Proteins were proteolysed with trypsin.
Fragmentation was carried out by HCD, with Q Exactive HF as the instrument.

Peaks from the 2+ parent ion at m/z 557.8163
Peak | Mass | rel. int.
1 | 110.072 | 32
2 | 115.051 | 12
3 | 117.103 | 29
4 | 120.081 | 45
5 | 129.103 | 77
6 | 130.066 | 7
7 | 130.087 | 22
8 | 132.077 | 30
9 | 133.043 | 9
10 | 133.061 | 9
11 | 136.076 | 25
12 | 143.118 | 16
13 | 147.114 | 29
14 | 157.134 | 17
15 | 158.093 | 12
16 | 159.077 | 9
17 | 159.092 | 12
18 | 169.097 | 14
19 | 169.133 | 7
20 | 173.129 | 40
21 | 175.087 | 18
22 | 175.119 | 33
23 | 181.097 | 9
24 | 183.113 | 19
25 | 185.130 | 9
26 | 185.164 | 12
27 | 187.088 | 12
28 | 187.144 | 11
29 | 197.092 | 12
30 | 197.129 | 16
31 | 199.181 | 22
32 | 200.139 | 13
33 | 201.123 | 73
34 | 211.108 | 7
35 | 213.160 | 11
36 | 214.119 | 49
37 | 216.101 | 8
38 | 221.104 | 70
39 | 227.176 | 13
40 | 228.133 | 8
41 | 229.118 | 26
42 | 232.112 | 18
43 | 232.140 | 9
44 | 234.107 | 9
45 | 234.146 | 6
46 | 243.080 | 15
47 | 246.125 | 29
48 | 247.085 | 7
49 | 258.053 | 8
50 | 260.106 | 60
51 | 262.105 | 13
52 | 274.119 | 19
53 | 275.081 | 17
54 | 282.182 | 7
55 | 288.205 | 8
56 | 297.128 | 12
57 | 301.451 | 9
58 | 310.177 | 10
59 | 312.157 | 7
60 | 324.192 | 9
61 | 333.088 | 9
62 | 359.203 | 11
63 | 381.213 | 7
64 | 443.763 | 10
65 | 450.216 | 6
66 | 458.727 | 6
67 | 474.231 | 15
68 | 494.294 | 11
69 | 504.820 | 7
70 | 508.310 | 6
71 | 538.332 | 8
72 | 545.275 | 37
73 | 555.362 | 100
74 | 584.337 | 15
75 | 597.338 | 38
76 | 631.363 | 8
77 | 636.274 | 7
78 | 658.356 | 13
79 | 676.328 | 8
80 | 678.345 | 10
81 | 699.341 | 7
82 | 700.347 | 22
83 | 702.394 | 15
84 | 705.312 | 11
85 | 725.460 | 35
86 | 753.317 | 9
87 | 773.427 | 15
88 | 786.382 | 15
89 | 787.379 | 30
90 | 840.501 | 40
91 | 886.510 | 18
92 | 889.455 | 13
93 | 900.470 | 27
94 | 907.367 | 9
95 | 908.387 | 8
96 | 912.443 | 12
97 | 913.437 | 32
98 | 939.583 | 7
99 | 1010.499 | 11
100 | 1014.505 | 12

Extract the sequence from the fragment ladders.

The neutral mass calculated from the precursor m/z 557.8163 and charge 2+ is 1113.618 Da.

The y series goes from the C-terminus, and its starting value is water plus a proton (19.018):
y1 147.114: +128.096 = K
y2 234.146: +87.032 = S
y3 381.213: +147.067 = F
y4 494.294: +113.081 = L/I
y5 631.363: +137.069 = H
y6 702.394: +71.031 = A
y7 773.427: +71.033 = A
y8 886.510: +113.083 = L/I
MH+ - last y ion: 228.12 = perhaps D + L/I, or E + V (order unknown)

Putting the steps together: [228.12]LAAHLFSK. This is not a full sequence. L is written for L/I.

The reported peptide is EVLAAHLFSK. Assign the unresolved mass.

- EV: calculated 228.111, observed 228.12
Its calculated mass is 1113.618 Da, and the precursor gives 1113.618.

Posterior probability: 0.99
Explained peaks: 147.114 y_1, 234.146 y_2, 381.213 y_3, 494.294 y_4, 631.363 y_5, 702.394 y_6, 773.427 y_7, 886.510 y_8, 443.763 y_8++, 229.118 b_2, 129.103 y_1-H2O, 130.087 y_1-NH3, 211.108 b_2-H2O, 324.192 b_3-H2O, 201.123 a_2, 110.072 imm(H), 120.081 imm(F)